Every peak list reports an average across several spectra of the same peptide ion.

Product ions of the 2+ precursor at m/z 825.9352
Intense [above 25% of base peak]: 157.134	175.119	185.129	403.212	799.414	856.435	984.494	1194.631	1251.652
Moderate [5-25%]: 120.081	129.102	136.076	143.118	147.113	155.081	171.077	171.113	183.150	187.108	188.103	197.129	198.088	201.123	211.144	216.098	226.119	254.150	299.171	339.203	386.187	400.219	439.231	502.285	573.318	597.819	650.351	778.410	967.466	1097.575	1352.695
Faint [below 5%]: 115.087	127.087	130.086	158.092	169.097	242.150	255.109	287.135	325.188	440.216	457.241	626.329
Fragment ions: 175.12 y1 +R, 403.21 y3 +PM, 502.29 y4 +V, 573.32 y5 +A, 799.41 y7 +PE, 856.44 y8 +G, 984.49 y9 +Q, 1097.58 y10 +L, 1194.63 y11 +P, 597.82 y11++, 1251.65 y12 +G, 626.33 y12++, 1352.70 y13 +T, 185.13 b2 +LA, 299.17 b3 +N, 400.22 b4 +T, 457.24 b5 +G, 158.09 y1-NH3, 386.19 y3-NH3, 967.47 y9-NH3, 439.23 b5-H2O, 440.22 b5-NH3, 650.35 b7-NH3, 778.41 b8-NH3, 157.13 a2, 127.09 internal GP-CO, 143.12 internal AV-CO, 155.08 internal GP, 171.11 internal AV, 183.15 internal PL-CO, 188.10 internal NT-CO, 197.13 internal VP, 198.09 internal NT-H2O, 211.14 internal PL, 216.10 internal NT, 242.15 internal LQ, 287.14 internal ANT, 339.20 internal PLQ
ID: LANTGPLQGPEAVPMR, secure
Molecular formula: C71H119N21O22S
Calculated monoisotopic mass: 1649.8559 Da
Cleavages seen: 12 of 15
Taxon: Escherichia coli
Residues whose order the peaks leave open: L1-A2, P10-E11, P14-M15

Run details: Origin (species): Escherichia coli. The data were collected using HCD fragmentation.